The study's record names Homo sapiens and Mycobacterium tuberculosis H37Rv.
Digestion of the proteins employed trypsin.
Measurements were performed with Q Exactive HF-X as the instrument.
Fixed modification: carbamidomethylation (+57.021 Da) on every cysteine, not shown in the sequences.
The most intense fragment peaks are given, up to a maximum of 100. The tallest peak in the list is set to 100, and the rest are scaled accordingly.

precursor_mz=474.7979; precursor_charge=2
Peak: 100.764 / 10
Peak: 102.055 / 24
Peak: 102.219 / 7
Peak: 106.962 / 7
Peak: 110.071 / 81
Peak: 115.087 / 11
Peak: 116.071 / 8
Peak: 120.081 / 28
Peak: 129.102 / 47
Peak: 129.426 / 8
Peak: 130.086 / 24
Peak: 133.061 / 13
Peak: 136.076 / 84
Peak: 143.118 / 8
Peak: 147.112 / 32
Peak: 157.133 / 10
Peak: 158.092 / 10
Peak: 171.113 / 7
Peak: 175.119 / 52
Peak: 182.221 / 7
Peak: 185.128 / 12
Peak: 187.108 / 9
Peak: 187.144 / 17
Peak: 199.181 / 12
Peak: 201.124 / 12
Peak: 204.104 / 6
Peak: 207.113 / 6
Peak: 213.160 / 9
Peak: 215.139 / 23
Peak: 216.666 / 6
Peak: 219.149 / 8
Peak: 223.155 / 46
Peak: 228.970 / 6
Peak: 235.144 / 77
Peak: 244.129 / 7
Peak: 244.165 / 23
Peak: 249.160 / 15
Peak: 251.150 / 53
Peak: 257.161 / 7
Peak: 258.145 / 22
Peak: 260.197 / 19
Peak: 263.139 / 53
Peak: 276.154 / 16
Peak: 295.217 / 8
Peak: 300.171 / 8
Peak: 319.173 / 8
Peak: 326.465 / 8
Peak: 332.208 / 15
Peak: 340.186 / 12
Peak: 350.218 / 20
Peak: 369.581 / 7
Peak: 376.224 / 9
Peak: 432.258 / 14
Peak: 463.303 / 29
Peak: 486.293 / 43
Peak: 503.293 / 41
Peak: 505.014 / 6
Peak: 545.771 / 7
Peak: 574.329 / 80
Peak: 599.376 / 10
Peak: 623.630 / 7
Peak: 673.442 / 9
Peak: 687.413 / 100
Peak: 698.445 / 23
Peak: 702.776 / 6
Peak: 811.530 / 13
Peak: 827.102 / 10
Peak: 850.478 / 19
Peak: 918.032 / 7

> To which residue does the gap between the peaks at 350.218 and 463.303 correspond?
The match is leucine or isoleucine (L/I): gap 113.085, residue mass 113.084.

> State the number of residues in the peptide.
It has 8 residues.

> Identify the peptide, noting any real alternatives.
HLVLPLEK - 0.99

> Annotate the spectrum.
102.055 imm E | 110.071 imm H | 129.102 y1-H2O | 130.086 y1-NH3 | 147.112 y1 | 223.155 a2 | 251.150 b2 | 258.145 y2-H2O | 276.154 y2 | 332.208 b3-H2O | 340.186 internal-PLE | 350.218 b3 | 463.303 b4 | 486.293 y4 | 599.376 y5 | 673.442 b6 | 698.445 y6 | 811.530 y7
Likely also present: VYIAAISGR, 2+, precursor 475.28. Ions: 175.119 y1 | 263.139 b2 | 319.173 y3 | 376.224 b3 | 432.258 y4 | 503.293 y5 | 574.329 y6 | 687.413 y7 | 850.478 y8